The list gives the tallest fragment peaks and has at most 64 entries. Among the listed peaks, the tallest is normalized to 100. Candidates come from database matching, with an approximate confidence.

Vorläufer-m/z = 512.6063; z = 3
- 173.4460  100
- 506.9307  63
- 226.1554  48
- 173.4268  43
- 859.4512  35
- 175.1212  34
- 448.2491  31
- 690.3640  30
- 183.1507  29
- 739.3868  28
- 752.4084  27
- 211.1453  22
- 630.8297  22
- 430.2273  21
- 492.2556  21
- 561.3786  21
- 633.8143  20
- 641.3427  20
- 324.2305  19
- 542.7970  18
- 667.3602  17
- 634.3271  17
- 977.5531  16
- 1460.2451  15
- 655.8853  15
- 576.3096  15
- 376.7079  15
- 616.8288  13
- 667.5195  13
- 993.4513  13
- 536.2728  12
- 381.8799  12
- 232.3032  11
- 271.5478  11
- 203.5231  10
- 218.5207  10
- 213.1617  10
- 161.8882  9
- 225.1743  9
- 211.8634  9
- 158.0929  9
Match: RIAGQDRYQTATR
Assignment confidence: secure, 99%
Elemental formula: C63H106N24O21
Calculated mass: 1534.7964 Da
Explained intensity: 31%
Cleavages seen: 8 of 12
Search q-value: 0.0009
Residues whose order the peaks leave open: A3-D6, T10-A11
Peak assignments: 175.1212 y1 +R | 448.2491 y4 +TAT | 576.3096 y5 +Q | 739.3868 y6 +Y | 633.8143 y11^2 | 690.3640 y12^2 +I | 641.3427 b6 | 630.8297 b11^2 | 158.0929 y1-17 | 536.2728 b9-17^2 | 506.9307 precursor-17^3

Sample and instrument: The biological material was derived from Clostridioides difficile 630. Experimental condition: strain: 630; material: cell lysate; extract: RNA-bait pull-down eluate (streptavidin beads). Enzyme: trypsin. The instrument in this experiment was Orbitrap Fusion; ions were fragmented by HCD.